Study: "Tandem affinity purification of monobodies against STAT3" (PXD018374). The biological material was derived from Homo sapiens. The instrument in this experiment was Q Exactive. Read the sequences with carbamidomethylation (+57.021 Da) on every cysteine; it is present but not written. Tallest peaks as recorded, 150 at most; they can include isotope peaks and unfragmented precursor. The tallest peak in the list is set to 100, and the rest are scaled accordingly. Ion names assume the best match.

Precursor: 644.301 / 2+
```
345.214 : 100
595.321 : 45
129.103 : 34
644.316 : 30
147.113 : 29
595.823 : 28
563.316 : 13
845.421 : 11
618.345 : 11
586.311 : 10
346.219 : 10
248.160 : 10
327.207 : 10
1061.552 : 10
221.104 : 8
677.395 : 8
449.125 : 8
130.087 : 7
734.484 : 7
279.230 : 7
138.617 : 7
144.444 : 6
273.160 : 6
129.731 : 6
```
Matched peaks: no ion series assigned
Possible identities: unassigned